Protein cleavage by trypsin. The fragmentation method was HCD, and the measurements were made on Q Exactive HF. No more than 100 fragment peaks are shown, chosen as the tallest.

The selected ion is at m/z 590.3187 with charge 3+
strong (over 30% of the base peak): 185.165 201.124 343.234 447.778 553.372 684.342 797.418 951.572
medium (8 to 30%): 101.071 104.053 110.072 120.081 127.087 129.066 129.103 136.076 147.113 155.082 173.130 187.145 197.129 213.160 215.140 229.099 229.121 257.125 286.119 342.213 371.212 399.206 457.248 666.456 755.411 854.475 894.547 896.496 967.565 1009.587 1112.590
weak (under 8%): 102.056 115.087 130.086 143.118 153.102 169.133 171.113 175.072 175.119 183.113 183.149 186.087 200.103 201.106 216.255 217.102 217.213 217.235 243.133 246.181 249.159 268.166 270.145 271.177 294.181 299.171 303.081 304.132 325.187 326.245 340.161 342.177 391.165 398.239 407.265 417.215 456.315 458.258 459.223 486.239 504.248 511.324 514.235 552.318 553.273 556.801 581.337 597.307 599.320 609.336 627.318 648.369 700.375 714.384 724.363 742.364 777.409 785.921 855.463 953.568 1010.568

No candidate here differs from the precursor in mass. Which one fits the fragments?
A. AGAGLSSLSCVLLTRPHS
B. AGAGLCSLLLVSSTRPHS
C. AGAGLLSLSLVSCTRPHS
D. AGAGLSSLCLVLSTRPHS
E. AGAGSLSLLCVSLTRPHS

D

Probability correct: 99%
Identified fragments: y7 = 797.418, y6 = 684.342, y8 = 896.496, b2 = 129.066, y10 = 1112.590, b4 = 257.125, b16-NH3²⁺ = 755.411, imm. H = 110.072, y9 = 1009.587, a2 = 101.071, b6 = 457.248, y13²⁺ = 700.375, y5 = 597.307, b3 = 200.103, y3 = 340.161, y10²⁺ = 556.801, b9-H2O = 742.364